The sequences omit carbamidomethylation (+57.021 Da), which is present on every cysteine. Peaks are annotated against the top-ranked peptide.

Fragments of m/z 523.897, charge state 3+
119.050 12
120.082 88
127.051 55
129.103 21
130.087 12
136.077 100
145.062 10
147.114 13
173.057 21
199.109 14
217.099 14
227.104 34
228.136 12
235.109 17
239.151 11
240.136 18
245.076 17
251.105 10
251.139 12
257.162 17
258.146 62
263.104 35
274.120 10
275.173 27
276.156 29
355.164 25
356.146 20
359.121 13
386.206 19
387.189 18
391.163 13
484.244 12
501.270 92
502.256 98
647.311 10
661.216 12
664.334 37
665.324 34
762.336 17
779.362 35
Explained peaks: 147.114 y1, 275.173 y2, 501.270 y4, 251.139 y4^2+, 664.334 y5, 779.362 y6, 173.057 b2, 129.103 y1-H2O, 130.087 y1-NH3, 257.162 y2-H2O, 258.146 y2-NH3, 386.206 y3-H2O, 387.189 y3-NH3, 484.244 y4-NH3, 647.311 y5-NH3, 762.336 y6-NH3, 661.216 b6-NH3, 145.062 a2, 199.109 internal PE-CO, 227.104 internal PE, 228.136 internal NL, 235.109 internal DF-CO, 245.076 internal DE, 263.104 internal DF, 355.164 internal PEQ, 359.121 internal DEN, 120.082 immonium F, 136.077 immonium Y
Peptide: GDFDENLN[Deamidated]YPEQK
Assignment confidence: almost certain, 98%
Mods: deamidation on N8
Molecular formula: C68H96N16O27
Calculated monoisotopic mass: 1568.6631 Da
Intensity explained: 71%
Backbone bonds with an ion: 6 of 12
Organism: Homo sapiens

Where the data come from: Sample source (organism): Homo sapiens. Digestion enzyme: trypsin. The technique used to fragment the peptides was HCD.